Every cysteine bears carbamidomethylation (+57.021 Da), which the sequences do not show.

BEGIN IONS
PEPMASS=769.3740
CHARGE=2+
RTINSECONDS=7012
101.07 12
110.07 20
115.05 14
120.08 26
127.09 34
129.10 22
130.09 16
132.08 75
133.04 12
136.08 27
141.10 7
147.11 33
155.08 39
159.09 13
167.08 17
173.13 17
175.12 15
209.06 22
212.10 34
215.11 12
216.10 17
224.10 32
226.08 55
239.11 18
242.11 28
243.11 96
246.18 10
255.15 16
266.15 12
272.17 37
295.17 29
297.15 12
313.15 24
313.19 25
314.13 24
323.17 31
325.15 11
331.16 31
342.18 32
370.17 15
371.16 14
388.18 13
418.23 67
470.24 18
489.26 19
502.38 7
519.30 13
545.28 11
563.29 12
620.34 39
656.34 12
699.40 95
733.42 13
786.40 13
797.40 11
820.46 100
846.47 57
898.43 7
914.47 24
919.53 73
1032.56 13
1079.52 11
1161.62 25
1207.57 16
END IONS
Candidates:
- HTGPGILSMANAGPNT	85%
- anything else	15%
Mods: none
Theoretical neutral mass: 1536.7355 Da
Precursor error: -1.3 ppm
Backbone bonds with an ion: 5 of 15
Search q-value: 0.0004
Observed mass: 1536.733 Da
Peptide ends: one end was not made by the enzyme
Stretches of unproven order: H1-T2, G3-I6, L7-N11, P14-T16
Peaks accounted for:
H immonium	110.07
y_2-H2O	216.10
b_2	239.11
y_3-H2O	313.15
y_3-NH3	314.13
y_3	331.16
y_4-H2O	370.17
y_4-NH3	371.16
y_4	388.18
b_6-H2O	545.28
b_6	563.29
b_11	1079.52
b_13	1207.57

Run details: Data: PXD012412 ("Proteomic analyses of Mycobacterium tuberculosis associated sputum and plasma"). The study's record names Mycobacterium tuberculosis and Homo sapiens. Experimental condition: extract: FASP tryptic digest. Enzyme: trypsin. Instrument = Q Exactive; fragmentation = HCD.